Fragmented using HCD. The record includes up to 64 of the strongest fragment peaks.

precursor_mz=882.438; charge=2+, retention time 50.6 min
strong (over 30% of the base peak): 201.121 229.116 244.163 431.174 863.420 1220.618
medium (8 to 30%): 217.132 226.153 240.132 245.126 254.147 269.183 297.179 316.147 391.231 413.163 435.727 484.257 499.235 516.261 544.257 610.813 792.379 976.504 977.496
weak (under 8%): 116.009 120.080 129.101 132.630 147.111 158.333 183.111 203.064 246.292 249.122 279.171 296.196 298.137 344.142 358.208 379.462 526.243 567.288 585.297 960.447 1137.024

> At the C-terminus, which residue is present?
Lysine (K)

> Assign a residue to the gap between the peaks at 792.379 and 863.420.
Gap of 71.041 observed, consistent with residue mass 71.037 for alanine (A).

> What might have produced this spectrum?
N[Deamidated]ISDLPFLAENSAFPK
P(correct): 99%

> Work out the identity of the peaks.
147.111 y1, 244.163 y2, 391.231 y3, 792.379 y7, 863.420 y8, 976.504 y9, 1220.618 y11, 610.813 y11^2, 229.116 b2, 316.147 b3, 431.174 b4, 544.257 b5, 129.101 y1-18, 226.153 y2-18, 298.137 b3-18, 413.163 b4-18, 526.243 b5-18, 201.121 a2, 516.261 a5, 203.064 int SD, 217.132 int PF-28, 245.126 int PF, 358.208 int LPF, 120.080 imm. F

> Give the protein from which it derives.
Ligand-dependent corepressor (LCOR, Q96JN0), residues 217 to 232.

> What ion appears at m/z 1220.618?
Assignment for m/z 1220.618: y11, i.e. the last 11 residues (PFLAENSAFPK), charge 1+.

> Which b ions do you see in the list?
b2, b3, b4 and b5.

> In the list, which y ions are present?
y1, y2, y3, y7, y8, y9 and y11.